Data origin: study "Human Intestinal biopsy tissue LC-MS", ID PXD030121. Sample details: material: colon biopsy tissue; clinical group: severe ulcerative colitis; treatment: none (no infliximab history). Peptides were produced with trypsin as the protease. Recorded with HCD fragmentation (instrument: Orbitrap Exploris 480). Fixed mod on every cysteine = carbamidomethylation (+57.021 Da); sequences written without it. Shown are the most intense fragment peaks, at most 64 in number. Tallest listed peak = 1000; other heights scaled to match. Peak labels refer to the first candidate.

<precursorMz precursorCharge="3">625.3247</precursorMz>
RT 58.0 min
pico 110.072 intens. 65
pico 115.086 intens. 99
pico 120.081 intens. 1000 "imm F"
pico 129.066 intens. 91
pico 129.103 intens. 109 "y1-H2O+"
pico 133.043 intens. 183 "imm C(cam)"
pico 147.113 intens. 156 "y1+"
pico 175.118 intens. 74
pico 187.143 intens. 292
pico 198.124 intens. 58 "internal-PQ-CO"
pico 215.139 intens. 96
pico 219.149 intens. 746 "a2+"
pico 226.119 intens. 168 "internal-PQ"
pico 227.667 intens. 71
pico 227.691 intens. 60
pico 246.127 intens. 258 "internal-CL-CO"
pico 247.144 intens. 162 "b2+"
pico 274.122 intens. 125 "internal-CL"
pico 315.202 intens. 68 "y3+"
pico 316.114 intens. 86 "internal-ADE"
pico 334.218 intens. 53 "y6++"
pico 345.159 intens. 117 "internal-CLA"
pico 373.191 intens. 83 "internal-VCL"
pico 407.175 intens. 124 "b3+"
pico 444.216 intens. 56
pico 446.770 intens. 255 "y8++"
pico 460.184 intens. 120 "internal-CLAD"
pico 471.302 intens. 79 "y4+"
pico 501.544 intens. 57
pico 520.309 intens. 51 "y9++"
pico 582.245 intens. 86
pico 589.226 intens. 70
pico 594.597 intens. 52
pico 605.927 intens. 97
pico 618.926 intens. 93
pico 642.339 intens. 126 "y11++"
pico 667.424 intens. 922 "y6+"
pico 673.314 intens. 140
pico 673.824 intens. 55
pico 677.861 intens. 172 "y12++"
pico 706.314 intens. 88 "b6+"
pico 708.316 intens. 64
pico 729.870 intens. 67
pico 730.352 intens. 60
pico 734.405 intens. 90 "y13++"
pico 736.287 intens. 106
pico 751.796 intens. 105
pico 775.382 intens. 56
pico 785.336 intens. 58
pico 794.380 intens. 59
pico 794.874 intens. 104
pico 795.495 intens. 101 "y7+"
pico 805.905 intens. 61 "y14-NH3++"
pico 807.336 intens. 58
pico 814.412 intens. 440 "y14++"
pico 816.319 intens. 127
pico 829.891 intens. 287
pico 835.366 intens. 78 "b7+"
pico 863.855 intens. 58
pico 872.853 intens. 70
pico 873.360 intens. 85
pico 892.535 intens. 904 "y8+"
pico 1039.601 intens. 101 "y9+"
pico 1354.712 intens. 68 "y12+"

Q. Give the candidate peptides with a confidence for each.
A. FVCLADEFPQPVRPAK
Estimated confidence: almost certain, 99%
Not ruled out: -

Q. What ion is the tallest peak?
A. It is imm F at m/z 120.081: the immonium ion of phenylalanine.

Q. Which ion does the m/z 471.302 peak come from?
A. m/z 471.302 is due to y4+, that is, the last 4 residues (RPAK), charge 1+.

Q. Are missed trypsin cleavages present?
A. Missed sites: 0.

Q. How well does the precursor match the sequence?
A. The mass error is -1.8 ppm, as the calculated m/z is 625.3258.